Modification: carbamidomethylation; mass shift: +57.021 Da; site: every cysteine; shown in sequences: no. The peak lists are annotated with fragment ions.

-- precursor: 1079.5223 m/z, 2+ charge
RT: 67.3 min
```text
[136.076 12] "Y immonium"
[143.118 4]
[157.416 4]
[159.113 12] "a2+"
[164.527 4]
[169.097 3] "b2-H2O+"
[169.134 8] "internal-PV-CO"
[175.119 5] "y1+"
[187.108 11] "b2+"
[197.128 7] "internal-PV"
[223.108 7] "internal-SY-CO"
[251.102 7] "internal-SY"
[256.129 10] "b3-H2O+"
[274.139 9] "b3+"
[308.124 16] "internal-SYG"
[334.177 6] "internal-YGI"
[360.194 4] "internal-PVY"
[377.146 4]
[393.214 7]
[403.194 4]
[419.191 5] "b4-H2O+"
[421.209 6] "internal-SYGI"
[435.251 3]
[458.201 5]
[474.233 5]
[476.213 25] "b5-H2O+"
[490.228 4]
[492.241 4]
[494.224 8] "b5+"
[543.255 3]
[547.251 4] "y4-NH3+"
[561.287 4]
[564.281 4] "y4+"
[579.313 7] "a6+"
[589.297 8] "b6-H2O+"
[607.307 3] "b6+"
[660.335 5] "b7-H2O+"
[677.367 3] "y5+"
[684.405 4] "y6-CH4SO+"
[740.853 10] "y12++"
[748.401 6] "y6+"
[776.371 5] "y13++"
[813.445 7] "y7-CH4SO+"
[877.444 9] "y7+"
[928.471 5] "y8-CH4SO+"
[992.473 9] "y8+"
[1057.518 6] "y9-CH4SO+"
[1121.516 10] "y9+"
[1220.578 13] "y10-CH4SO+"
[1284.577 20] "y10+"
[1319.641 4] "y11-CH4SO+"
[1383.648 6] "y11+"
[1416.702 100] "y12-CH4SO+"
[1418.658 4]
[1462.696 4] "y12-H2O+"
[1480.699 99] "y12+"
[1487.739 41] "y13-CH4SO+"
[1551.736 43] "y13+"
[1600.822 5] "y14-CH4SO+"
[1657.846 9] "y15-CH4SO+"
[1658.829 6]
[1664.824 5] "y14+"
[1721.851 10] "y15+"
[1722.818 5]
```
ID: SVSYGIAPVYEDEALEM(+15.99)LR
Confidence: 0.99
Next best: none
PTMs: oxidation on M17 | Molecular formula: C95H148N22O33S | Precursor error: +0.0 ppm | Explained intensity: 90% | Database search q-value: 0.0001 | Stretches of unproven order: S1-V2, E16-L18

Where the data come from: Sample conditions: organism: Metallosphaera javensis; material: whole cells; treatment: none (host monoculture). The proteins were cleaved with trypsin. Instrument used: Orbitrap Exploris 480. Fragmentation used: HCD.